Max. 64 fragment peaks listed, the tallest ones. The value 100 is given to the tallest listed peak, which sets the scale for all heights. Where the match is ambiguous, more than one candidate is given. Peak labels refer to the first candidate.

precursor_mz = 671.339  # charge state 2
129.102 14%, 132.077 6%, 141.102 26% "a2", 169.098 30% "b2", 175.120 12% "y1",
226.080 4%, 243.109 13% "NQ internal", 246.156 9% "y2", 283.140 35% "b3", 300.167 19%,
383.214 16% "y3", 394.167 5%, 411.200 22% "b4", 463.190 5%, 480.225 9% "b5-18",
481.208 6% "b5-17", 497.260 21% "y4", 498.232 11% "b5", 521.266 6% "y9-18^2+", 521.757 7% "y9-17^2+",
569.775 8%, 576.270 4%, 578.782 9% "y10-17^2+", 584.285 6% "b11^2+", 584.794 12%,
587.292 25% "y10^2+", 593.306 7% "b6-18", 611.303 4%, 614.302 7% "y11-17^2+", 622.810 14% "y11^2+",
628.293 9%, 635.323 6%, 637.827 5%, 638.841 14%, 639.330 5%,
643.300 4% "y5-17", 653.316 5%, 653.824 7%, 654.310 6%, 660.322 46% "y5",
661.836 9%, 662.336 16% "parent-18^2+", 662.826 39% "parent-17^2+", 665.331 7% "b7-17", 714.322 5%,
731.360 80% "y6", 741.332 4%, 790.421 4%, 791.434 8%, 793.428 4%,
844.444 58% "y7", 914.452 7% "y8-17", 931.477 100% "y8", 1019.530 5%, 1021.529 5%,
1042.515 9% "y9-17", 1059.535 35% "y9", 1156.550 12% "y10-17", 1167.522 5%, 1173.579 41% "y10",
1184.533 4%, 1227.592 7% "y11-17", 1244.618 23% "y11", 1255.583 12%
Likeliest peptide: PANQSLAYNHAR (0.99)
Mods: none | Elemental formula: C57H88N20O18 | Monoisotopic mass: 1340.6585 Da | Matched intensity: 79% | Bonds covered: 11 of 11 | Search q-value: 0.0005 | Source protein: F420-non-reducing hydrogenase subunit alpha (vhuA, Q6LWL5) | Location: 319-330

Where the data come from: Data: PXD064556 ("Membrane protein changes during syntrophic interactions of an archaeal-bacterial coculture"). The study covers Nitratidesulfovibrio vulgaris str. Hildenborough and Methanococcus maripaludis S2. Sample details: treatment: monoculture; material: whole cells; medium: CCMA medium, anaerobic, 37 °C; time: stationary phase. The enzyme used for digestion was trypsin. Tandem mass spectra were obtained on Orbitrap Exploris 480 by means of HCD fragmentation.